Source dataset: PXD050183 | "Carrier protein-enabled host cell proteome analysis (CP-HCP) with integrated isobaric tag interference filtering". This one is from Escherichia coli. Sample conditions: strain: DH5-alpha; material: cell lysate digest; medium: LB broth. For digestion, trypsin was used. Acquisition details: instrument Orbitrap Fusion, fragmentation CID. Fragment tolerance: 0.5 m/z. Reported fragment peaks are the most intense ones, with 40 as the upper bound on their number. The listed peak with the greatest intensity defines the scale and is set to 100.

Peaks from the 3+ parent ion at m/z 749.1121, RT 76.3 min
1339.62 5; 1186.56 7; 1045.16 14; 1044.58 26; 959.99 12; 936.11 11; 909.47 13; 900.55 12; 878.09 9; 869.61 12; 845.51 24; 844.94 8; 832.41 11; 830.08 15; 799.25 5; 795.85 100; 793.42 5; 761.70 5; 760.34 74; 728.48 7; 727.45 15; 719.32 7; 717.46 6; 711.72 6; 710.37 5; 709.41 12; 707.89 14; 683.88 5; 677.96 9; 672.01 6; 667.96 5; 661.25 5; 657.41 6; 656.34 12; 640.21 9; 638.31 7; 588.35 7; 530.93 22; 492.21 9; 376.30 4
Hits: {"TLLTQVAPPGVTAHVVDVAK[TMT6plex]": "fairly high"}
Modifications: a TMT 6/10/11-plex tag on K20
Chemical formula: C99[13C]4H174N25[15N]O29
Theoretical neutral mass: 2244.3045 Da
Protein: PTS system mannose-specific EIIAB component (manX, P69799)
Residues: 206-225
Protein's organism: Escherichia coli
Observed mass: 2244.314 Da
Residues whose order the peaks leave open: T1-L2, P9-V15, D17-A19
Ions assigned:
376.30  y1
638.31  b6-18
640.21  y17^3+
656.34  b6
657.41  b6 M+1
661.25  y4
677.96  y18^3+
709.41  b7-18
711.72  y12^2+
727.45  b7
728.48  b7 M+1
760.34  y5
793.42  b16^2+
795.85  y14^2+
844.94  y15^2+
909.47  y16^2+
959.99  y17^2+